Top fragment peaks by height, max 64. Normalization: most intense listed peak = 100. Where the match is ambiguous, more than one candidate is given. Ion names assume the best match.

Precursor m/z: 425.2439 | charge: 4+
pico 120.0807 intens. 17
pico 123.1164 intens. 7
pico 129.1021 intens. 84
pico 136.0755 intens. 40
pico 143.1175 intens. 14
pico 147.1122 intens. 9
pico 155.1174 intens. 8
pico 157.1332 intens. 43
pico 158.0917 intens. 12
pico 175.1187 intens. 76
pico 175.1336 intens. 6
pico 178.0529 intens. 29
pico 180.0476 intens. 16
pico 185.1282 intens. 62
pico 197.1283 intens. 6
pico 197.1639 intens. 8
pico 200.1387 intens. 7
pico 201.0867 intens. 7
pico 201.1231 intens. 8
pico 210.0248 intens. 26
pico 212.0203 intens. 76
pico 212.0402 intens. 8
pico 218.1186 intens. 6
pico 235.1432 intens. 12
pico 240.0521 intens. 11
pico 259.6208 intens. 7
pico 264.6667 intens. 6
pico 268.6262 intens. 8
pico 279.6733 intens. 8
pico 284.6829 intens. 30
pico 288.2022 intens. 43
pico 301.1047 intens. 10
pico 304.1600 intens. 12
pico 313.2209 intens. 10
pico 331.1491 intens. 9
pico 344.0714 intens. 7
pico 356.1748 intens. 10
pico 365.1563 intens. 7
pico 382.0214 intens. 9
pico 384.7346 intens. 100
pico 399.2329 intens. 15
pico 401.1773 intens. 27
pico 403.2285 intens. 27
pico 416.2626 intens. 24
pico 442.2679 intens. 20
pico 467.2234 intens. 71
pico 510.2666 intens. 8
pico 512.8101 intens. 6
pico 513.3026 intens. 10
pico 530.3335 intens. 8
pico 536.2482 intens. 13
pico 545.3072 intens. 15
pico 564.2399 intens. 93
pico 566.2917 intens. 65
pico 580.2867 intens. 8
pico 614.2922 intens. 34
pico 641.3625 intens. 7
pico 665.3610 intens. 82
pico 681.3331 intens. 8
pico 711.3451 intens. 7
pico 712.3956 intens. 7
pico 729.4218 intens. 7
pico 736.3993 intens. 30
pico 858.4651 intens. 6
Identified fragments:
175.1187 y1
288.2022 y2
416.2626 y3
545.3072 y4
858.4651 y7
313.2209 b3
442.2679 b4
513.3026 b5
641.3625 b6
712.3956 b7
512.8101 b10²⁺
158.0917 y1-NH3
399.2329 y3-NH3
Best hit: KIAEAQAKLAEEQLR (0.99)
PTMs: none
Formula: C73H128N22O24
Calculated monoisotopic mass: 1696.9472 Da
Error: -0.4 ppm
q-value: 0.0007
Stretches of unproven order: K1-A3, L9-A10

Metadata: Organisms in this study: Homo sapiens and Mus musculus. The digest was prepared with trypsin. MS instrument: Q Exactive.